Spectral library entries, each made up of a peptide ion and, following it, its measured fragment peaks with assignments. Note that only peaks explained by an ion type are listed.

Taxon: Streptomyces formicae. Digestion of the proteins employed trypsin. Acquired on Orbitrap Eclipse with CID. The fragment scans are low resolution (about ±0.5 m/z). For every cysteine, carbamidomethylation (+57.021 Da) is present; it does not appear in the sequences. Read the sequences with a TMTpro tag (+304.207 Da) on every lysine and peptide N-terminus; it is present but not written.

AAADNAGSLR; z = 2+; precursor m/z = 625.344
	376.3/18 (b1)
	447.4/17 (b2)
	518.3/8 (b3)
	599.2/6 (y6-H2O)
	600.2/7 (y6-NH3)
	616.3/47 (parent-H2O++)
	617.3/100 (y6)
	618.3/12 (y6 isotope)
	633.4/70 (b4)
	747.3/7 (b5)
	803.3/15 (y8)
	874.5/22 (y9)
	962.5/12 (b8)
Estimated probability: 99%

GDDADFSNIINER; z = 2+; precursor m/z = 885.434
	401.1/9 (y3-NH3)
	477.2/39 (b2)
	592.3/54 (b3)
	778.3/100 (b5)
	779.2/11 (b5 isotope)
	845.4/10 (y7)
	876.4/30 (parent-H2O++)
	992.4/95 (y8)
	1107.5/17 (y9)
	1126.5/16 (b8)
	1178.6/86 (y10)
	1179.5/19 (y10 isotope)
	1239.5/24 (b9)
	1293.6/54 (y11)
	1294.5/20 (y11 isotope)
	1352.6/20 (b10)
	1408.6/10 (y12)
	1595.7/29 (b12)
	1596.7/12 (b12 isotope)
Estimated probability: 99%

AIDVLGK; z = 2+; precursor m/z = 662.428
	348.2/5 (a1)
	376.2/33 (b1)
	451.3/27 (y1)
	461.2/4 (a2)
	489.3/32 (b2)
	508.3/72 (y2)
	604.4/100 (b3)
	605.3/8 (b3 isotope)
	621.5/45 (y3)
	622.3/5 (y3 isotope)
	653.4/33 (parent-H2O++)
	703.5/50 (b4)
	720.5/81 (y4)
	721.4/8 (y4 isotope)
	788.5/5 (a5)
	816.5/53 (b5)
	835.5/47 (y5)
	873.6/16 (b6)
	874.5/4 (b6 isotope)
	948.6/40 (y6)
	949.5/7 (y6 isotope)
Estimated probability: 99%

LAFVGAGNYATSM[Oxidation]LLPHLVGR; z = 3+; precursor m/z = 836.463
	418.3/7 (b1)
	489.3/8 (b2)
	599.4/38 (b9++)
	634.8/13 (b10++)
	636.5/16 (b3)
	678.5/100 (y6)
	679.4/48 (y6 isotope)
	735.6/21 (b4)
	791.5/17 (y7)
	792.5/25 (b5)
	793.3/13 (b5 isotope)
	863.6/10 (b6)
	1034.6/12 (b8)
	1035.7/8 (b8 isotope)
	1139.1/52 (b19++)
	1197.7/12 (b9)
	1198.6/10 (b9 isotope)
	1239.7/10 (y11)
	1268.7/11 (b10)
	1369.8/8 (b11)
Estimated probability: 99%